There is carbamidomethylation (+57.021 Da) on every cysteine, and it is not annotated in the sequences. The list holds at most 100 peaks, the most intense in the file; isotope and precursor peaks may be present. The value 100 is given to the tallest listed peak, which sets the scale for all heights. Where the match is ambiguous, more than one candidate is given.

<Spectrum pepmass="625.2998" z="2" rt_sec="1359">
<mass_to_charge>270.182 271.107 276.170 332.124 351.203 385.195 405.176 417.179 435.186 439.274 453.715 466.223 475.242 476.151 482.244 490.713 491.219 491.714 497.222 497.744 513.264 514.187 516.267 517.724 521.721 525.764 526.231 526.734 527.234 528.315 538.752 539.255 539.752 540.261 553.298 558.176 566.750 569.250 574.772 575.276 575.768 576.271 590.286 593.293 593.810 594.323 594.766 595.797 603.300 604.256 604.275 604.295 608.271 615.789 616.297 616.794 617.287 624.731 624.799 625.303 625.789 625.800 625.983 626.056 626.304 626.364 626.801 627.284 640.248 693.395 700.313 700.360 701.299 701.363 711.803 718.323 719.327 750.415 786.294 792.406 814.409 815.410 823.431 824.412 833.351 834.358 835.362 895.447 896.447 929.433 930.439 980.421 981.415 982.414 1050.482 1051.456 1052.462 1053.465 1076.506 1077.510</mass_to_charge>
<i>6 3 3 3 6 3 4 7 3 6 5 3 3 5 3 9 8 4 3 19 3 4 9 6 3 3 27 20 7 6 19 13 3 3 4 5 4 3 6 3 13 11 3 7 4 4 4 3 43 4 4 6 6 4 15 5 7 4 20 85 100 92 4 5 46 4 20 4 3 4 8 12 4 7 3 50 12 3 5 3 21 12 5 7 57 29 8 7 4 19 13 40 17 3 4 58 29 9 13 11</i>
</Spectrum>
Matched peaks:
ion	m/z
y4	516.27
y5	603.30
y6	718.32
y7	833.35
y7^2+	417.18
y8	980.42
y8^2+	490.71
y9	1051.46
y9^2+	526.23
y10^2+	575.77
b3	270.18
y6-H2O	700.31
y6-NH3	701.30
y9-NH3^2+	517.72
precursor-H2O^2+	616.30
precursor^2+	625.30
y8^2+ iso1	491.22
y9^2+ iso1	526.73
y9^2+ iso2	527.23
y10^2+ iso1	576.27
precursor-H2O^2+ iso1	616.79
precursor^2+ iso1	625.80
precursor^2+ iso2	626.30
precursor^2+ iso3	626.80
y6 iso1	719.33
y7 iso1	834.36
y7 iso2	835.36
y9 iso1	1052.46
y9 iso2	1053.47
Best candidate: VVAFDN[+0.9840]SFHGR
Match probability: 0.99
Intensity explained: 58%; Bonds covered: 7 of 10; Observed mass: 1248.585 Da

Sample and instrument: The sample derives from Flavobacterium sp. F52. Experimental condition: strain: DSM2064 (UW101); material: whole cells; medium: minimal A medium with xyloglucan. Digested with trypsin. The instrument was Orbitrap Fusion.